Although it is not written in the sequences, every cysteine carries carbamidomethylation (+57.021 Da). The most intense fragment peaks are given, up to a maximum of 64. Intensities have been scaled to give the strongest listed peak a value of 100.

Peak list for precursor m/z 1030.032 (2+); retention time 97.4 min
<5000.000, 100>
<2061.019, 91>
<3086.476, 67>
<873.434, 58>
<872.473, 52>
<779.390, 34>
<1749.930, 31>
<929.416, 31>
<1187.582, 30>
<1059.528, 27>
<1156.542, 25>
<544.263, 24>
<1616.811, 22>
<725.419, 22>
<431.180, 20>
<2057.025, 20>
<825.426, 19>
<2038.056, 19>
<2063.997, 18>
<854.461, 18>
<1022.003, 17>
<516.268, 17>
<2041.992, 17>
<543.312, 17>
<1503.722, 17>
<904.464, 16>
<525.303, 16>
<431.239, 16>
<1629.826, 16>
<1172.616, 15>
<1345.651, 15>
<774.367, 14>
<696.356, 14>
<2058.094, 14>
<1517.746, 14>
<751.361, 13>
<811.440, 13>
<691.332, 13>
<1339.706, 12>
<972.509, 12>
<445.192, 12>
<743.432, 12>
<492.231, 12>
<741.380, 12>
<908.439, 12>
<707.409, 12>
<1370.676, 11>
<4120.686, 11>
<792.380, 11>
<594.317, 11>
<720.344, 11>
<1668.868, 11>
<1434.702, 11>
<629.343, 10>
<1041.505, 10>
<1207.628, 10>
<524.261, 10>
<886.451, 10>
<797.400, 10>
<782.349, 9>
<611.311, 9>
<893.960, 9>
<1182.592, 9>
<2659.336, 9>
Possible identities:
1) QITSISIEPGVDVEVTVADS (confidence 0.90)
Chemical formula: C88H147N21O35
Residues whose order the peaks leave open: Q1-S4, S6-I7, P9-V13, E14-V15, V17-S20
Ion assignments: 492.23 is y5, 525.30 is b5-H2O, 543.31 is b5, 720.34 is y7, 725.42 is b7-H2O, 743.43 is b7, 854.46 is b8-H2O, 872.47 is b8, 1187.58 is y12, 1339.71 is b13, 1629.83 is y16, 1668.87 is b16, 1749.93 is b17-H2O

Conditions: The sample analysed here came from Adineta vaga. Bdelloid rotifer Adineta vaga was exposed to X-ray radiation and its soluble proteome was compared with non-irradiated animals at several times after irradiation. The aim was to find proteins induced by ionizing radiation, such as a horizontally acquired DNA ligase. The digesting enzyme was trypsin. Instrument | timsTOF Pro.